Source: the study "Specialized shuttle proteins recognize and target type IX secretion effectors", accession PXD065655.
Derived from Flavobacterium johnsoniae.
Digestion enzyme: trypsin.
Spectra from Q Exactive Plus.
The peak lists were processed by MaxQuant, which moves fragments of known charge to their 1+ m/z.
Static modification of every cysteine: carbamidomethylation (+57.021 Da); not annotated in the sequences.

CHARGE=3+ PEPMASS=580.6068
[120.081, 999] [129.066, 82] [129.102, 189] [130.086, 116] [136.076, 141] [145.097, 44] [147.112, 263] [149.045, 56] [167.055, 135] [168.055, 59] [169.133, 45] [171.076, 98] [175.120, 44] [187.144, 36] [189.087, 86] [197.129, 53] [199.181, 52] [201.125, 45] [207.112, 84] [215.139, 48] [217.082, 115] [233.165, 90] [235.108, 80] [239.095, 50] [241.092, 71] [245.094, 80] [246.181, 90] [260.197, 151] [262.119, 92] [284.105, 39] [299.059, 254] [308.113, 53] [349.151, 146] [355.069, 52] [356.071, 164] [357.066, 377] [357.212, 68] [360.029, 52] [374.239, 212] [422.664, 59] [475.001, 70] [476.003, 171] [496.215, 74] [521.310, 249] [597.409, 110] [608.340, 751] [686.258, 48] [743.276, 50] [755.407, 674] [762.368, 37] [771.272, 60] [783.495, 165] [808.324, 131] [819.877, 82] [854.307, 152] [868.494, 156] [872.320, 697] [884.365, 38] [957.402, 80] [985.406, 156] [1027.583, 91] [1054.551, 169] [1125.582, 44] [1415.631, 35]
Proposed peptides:
- TDM[+15.9949]NHAGEIFSFNLK (prob. 99%)
Formula: C76H114N20O25S; Share of listed intensity explained: 67%; Bond coverage: 12 of 14; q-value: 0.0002; Protein match: Peptidase S9, prolyl oligopeptidase active site domain protein (Fjoh_0636, A5FM97); Position in protein: 337-351; Neutral mass: 1738.799 Da
Peak labels:
| m/z | ion |
|---|---|
| 120.081 | imm(F) |
| 129.066 | internal-AG |
| 129.102 | y1-H2O |
| 130.086 | y1-NH3 |
| 147.112 | y1 |
| 189.087 | a2 |
| 207.112 | internal-FS-CO |
| 217.082 | b2 |
| 235.108 | internal-FS |
| 260.197 | y2 |
| 262.119 | internal-FN |
| 308.113 | b5²⁺ |
| 349.151 | internal-SFN |
| 357.212 | y3-NH3 |
| 374.239 | y3 |
| 496.215 | internal-FSFN |
| 521.310 | y4 |
| 608.340 | y5 |
| 686.258 | b6 |
| 743.276 | b7 |
| 755.407 | y6 |
| 762.368 | y13²⁺ |
| 808.324 | b8-CH4SO |
| 819.877 | y14²⁺ |
| 854.307 | b8-H2O |
| 868.494 | y7 |
| 872.320 | b8 |
| 957.402 | a9 |
| 985.406 | b9 |
| 1054.551 | y9 |